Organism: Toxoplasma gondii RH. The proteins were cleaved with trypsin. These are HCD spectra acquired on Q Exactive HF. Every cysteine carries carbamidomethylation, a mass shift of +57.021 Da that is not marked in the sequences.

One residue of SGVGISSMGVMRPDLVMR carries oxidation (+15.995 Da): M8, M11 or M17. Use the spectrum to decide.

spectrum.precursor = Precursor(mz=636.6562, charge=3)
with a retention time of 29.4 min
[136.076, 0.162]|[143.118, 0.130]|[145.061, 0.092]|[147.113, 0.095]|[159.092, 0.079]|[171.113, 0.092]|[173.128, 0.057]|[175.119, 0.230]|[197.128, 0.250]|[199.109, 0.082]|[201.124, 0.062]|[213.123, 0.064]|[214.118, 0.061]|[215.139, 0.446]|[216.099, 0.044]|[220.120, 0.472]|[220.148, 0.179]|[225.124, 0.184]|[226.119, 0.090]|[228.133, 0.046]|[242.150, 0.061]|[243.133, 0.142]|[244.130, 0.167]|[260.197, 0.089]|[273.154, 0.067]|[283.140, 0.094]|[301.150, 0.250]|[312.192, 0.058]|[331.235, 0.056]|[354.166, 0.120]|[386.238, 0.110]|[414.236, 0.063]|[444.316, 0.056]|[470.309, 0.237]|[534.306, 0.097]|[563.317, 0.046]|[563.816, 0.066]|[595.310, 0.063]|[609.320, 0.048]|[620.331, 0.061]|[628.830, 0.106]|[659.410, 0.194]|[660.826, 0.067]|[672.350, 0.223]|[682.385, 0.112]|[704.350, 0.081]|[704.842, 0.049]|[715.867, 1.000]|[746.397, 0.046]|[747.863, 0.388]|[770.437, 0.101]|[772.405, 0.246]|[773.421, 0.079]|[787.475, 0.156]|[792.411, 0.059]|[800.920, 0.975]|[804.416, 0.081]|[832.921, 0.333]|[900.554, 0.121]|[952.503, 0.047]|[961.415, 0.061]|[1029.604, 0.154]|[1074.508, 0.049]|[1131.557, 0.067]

It is on M17, making the peptide SGVGISSMGVMRPDLVM[+15.9949]R. The assignment to M17 agrees with y4 at 534.306 and y6 at 746.397, while the assignment to M11 does not. Judged by y4 at 534.306, y10(2+) at 595.310 and y6 at 746.397, the fit is to M17 and not to M8.

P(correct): 98%
Assigned peaks:
175.119  y1
534.306  y4
746.397  y6
595.310  y10(2+)
660.826  y11(2+)
704.350  y12(2+)
747.863  y13(2+)
804.416  y14(2+)
832.921  y15(2+)
145.061  b2
244.130  b3
301.150  b4
414.236  b5
470.309  y4-CH4SO
682.385  y6-CH4SO
563.317  y10-CH4SO(2+)
628.830  y11-CH4SO(2+)
672.350  y12-CH4SO(2+)
715.867  y13-CH4SO(2+)
772.405  y14-CH4SO(2+)
800.920  y15-CH4SO(2+)
226.119  b3-H2O
283.140  b4-H2O
273.154  a4
386.238  a5
214.118  int. GVG